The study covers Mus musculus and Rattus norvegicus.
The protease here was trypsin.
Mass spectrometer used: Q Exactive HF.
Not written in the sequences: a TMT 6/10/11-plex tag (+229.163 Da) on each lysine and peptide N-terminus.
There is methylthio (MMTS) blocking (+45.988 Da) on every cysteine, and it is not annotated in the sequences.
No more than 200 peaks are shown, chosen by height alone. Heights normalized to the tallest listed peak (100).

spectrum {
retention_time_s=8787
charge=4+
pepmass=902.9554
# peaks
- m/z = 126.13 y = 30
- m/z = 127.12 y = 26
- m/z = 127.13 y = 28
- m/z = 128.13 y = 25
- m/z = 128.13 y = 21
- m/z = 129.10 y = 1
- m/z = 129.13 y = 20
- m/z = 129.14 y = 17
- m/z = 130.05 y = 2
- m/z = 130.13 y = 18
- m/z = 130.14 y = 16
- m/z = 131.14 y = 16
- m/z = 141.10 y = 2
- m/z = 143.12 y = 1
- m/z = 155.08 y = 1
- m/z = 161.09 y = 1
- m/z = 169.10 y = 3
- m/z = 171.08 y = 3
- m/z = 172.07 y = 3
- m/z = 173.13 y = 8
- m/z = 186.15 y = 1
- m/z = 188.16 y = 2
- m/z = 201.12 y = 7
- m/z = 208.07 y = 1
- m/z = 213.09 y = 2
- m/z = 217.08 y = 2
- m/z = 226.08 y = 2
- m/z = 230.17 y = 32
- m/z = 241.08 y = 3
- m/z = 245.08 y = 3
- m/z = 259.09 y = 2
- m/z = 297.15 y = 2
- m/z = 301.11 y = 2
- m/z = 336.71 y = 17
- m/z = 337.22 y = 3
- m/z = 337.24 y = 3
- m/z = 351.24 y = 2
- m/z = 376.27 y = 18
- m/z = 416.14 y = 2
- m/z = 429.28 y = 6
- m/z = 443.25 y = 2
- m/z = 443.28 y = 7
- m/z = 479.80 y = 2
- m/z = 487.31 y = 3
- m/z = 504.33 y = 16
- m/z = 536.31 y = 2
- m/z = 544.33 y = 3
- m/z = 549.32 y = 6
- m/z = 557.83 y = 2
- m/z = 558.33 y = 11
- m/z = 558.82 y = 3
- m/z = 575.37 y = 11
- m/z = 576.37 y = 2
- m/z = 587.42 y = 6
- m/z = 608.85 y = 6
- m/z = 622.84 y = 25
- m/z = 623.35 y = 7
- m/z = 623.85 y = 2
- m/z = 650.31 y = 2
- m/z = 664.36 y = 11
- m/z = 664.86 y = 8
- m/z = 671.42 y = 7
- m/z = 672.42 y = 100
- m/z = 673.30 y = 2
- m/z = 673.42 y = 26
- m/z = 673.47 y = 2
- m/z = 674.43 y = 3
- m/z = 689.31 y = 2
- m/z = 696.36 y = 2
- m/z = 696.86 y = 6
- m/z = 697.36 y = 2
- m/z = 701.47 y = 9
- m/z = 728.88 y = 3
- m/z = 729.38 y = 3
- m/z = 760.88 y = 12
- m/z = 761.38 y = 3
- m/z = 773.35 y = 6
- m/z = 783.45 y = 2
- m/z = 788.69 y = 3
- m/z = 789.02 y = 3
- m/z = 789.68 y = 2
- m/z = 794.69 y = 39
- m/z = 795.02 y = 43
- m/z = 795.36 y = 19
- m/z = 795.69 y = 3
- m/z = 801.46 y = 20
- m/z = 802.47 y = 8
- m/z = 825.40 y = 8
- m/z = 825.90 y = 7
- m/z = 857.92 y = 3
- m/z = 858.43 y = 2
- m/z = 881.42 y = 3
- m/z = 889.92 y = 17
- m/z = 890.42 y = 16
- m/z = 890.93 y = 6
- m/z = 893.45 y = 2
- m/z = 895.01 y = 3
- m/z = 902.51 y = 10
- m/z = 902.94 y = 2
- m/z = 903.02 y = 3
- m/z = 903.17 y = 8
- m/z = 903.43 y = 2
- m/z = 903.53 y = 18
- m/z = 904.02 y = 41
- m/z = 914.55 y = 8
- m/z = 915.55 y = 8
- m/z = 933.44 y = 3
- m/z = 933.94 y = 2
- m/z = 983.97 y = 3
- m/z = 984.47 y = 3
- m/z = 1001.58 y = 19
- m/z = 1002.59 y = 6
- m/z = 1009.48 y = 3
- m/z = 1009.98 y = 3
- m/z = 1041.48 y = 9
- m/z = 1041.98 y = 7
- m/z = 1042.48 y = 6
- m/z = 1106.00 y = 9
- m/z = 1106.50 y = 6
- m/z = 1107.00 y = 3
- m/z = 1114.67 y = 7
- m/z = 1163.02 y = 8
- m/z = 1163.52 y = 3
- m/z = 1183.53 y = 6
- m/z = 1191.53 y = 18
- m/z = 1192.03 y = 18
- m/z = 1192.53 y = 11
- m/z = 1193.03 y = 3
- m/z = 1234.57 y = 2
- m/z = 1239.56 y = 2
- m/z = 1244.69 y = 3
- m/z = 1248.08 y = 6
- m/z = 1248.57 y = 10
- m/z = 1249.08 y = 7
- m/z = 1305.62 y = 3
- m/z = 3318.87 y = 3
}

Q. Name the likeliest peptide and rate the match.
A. KNPSTEEM(ox)EEESTDENGLLSLEPAQK, 0.99

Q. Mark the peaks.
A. tag reporter = 126.13, tag reporter = 127.12, tag reporter = 127.13, tag reporter = 128.13, tag reporter = 128.13, tag reporter = 129.13, tag reporter = 129.14, tag reporter = 130.13, tag reporter = 130.14, tag reporter = 131.14, internal-PA-CO = 141.10, internal-PA = 169.10, internal-NG = 172.07, internal-LS-CO = 173.13, internal-LS = 201.12, internal-ES = 217.08, tag ion = 230.17, internal-EE-H2O = 241.08, internal-DE = 245.08, internal-EE = 259.09, internal-PAQ = 297.15, internal-ENG = 301.11, y4^2 = 336.71, y4^2+i = 337.22, b2^2 = 351.24, y1 = 376.27, internal-DENG = 416.14, internal-LSLE = 443.25, b4^2 = 443.28, y2-NH3 = 487.31, y2 = 504.33, b6-H2O^2 = 549.32, y8^2 = 557.83, b6^2 = 558.33, b6^2+i = 558.82, y3 = 575.37, y3+i = 576.37, b1 = 587.42, b7^2 = 622.84, b7^2+i = 623.35, b7^2+2i = 623.85, y4 = 672.42, y4+i = 673.42, a2 = 673.47, y4+2i = 674.43, b8^2 = 696.36, b2 = 701.47, b9^2 = 760.88, b9^2+i = 761.38, y5-H2O = 783.45, y5 = 801.46, y5+i = 802.47, b10^2 = 825.40, b10^2+i = 825.90, b11-NH3^2 = 881.42, b11^2 = 889.92, b11^2+i = 890.42, b11^2+2i = 890.93, y6 = 914.55, y6+i = 915.55, b12^2 = 933.44, b12^2+i = 933.94, b13^2 = 983.97, b13^2+i = 984.47, y7 = 1001.58, y7+i = 1002.59, b14^2 = 1041.48, b14^2+i = 1041.98, b14^2+2i = 1042.48, b15^2 = 1106.00, b15^2+i = 1106.50, b15^2+2i = 1107.00, y8 = 1114.67, b16^2 = 1163.02, b16^2+i = 1163.52, b17^2 = 1191.53, b17^2+i = 1192.03, b17^2+2i = 1192.53, b17^2+3i = 1193.03, b18-NH3^2 = 1239.56, b7 = 1244.69, b18^2 = 1248.08, b18^2+i = 1248.57, b18^2+2i = 1249.08